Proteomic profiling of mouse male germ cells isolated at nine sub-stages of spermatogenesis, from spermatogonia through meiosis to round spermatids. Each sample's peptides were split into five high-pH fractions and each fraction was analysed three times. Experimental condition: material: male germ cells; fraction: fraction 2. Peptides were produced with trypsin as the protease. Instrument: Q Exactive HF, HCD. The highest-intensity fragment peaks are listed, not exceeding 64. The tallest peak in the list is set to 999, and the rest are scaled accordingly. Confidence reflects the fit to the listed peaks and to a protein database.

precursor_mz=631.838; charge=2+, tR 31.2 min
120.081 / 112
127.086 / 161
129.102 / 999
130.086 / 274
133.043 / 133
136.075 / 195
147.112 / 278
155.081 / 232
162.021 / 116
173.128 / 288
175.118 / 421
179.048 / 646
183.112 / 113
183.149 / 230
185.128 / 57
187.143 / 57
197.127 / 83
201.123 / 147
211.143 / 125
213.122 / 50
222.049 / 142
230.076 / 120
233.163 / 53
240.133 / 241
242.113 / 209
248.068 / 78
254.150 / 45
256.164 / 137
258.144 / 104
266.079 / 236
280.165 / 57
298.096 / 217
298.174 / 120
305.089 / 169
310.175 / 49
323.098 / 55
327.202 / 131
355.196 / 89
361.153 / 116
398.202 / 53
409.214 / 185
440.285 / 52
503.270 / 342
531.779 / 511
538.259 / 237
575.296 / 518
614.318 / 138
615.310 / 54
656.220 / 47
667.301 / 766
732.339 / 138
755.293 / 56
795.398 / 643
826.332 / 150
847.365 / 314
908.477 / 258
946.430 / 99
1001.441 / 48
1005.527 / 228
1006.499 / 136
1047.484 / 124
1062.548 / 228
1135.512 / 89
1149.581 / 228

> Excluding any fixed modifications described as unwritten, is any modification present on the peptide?
None to report.

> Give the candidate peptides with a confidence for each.
LSGPLKEEYAR (confidence 99%)

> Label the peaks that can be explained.
127.086 → internal GP-CO
136.075 → immonium Y
155.081 → internal GP
173.128 → a2
175.118 → y1
183.112 → b2-H2O
183.149 → internal PL-CO
201.123 → b2
211.143 → internal PL
240.133 → b3-H2O
242.113 → internal SGP
258.144 → b3
327.202 → a4
355.196 → b4
398.202 → y6++
409.214 → y3
503.270 → y8++
531.779 → y9++
538.259 → y4
575.296 → y10++
667.301 → y5
795.398 → y6
908.477 → y7
1005.527 → y8
1062.548 → y9
1149.581 → y10

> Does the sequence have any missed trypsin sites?
The number of missed sites is 1: after K6.